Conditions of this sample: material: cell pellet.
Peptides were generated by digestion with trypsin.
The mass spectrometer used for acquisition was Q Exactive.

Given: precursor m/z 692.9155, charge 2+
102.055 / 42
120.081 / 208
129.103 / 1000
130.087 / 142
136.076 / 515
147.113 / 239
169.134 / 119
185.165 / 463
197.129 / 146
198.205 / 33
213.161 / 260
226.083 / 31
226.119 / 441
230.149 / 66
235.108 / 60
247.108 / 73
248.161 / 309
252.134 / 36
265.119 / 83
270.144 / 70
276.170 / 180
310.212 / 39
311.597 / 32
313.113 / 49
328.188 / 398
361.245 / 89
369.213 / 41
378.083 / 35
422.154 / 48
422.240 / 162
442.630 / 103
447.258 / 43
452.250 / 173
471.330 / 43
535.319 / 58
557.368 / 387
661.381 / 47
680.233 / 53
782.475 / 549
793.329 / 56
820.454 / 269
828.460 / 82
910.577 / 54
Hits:
  VLDFKPQPVITK	99%
PTMs: none | Formula: C66H109N15O17 | Calculated mass: 1383.8126 Da | Error: +2.8 ppm | Matched intensity: 73% | Backbone bonds with an ion: 8 of 11 | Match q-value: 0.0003 | Protein match: Protein QmcA (HMPREF9195_01783, A0AA87TEC0) | Residues: 64-75
Peak assignments:
- imm F, 120.081
- y1-H2O, 129.103
- y1-NH3, 130.087
- y1, 147.113
- int. PV-CO, 169.134
- a2, 185.165
- int. PV, 197.129
- b2, 213.161
- int. PQ, 226.119
- y2-H2O, 230.149
- y2, 248.161
- int. FK, 276.170
- int. PVI, 310.212
- b3, 328.188
- y3, 361.245
- int. PQPV, 422.240
- y5, 557.368
- y7, 782.475
- b7, 828.460
- y8, 910.577